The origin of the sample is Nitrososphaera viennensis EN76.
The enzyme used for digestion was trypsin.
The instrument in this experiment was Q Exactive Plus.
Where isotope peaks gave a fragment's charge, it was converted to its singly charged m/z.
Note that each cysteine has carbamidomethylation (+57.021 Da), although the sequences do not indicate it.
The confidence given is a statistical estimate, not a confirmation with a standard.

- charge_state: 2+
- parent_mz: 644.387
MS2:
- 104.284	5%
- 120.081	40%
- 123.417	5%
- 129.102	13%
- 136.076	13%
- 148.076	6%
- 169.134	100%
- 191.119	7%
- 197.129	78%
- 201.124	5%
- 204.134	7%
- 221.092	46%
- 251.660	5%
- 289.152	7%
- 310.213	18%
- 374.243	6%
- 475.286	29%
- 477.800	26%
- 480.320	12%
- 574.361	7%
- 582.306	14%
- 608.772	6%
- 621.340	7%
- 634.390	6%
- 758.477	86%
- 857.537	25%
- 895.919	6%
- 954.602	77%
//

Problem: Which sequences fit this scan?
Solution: YGIPVLAVTAVGK
Estimated probability: 0.99

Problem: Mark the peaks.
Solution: int PV-CO (169.134) | y8 (758.477) | int PV (197.129) | y10 (954.602) | b2 (221.092) | y5 (475.286) | y10 2+ (477.800) | y9 (857.537) | int IPV (310.213) | imm(Y) (136.076) | y1-H2O (129.102) | int PVLAV (480.320) | y6 (574.361) | y2 (204.134) | y4 (374.243) | int VT (201.124)

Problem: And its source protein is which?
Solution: Putative aldolase LsrF (lsrF, A0A060HEH8), residues 136 to 148.

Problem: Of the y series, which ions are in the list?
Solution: y2, y4, y5, y6, y8, y9 and y10.